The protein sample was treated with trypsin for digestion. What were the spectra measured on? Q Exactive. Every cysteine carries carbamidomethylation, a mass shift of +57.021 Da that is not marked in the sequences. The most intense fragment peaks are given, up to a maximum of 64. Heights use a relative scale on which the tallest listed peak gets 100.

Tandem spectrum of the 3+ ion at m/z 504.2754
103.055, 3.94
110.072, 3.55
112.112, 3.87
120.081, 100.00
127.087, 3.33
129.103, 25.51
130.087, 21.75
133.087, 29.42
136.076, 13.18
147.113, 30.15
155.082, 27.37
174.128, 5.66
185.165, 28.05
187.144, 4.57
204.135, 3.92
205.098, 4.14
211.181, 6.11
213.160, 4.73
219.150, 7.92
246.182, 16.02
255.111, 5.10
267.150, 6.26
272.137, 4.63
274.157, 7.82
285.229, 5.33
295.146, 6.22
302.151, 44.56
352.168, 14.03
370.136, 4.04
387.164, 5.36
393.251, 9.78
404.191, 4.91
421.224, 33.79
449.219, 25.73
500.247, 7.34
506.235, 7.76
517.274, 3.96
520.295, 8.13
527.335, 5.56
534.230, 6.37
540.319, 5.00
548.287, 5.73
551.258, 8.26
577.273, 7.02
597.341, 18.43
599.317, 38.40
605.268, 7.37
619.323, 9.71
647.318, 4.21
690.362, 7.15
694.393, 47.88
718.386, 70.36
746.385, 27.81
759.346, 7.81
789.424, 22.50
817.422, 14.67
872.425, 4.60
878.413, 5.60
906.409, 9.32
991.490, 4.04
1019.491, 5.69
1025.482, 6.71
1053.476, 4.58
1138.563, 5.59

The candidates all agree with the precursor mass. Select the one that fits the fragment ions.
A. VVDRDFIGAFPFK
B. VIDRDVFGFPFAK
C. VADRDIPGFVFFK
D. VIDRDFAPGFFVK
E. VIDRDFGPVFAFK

D, that is, VIDRDFAPGFFVK.

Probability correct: 99%
Fragment ions:
120.081,Imm-F
127.087,internal PG-CO
129.103,y1-H2O
130.087,y1-NH3
147.113,y1
155.082,internal PG
185.165,a2
205.098,internal GF
213.160,b2
246.182,y2
267.150,internal FF-CO
272.137,internal DR
295.146,internal FF
302.151,internal PGF
352.168,internal GFF
387.164,internal DRD
393.251,y3
449.219,internal PGFF
500.247,internal IDRD
534.230,internal DRDF
540.319,y4
548.287,internal PGFFV
597.341,y5
599.317,b5
694.393,y6
718.386,a6
746.385,b6
789.424,a7
817.422,b7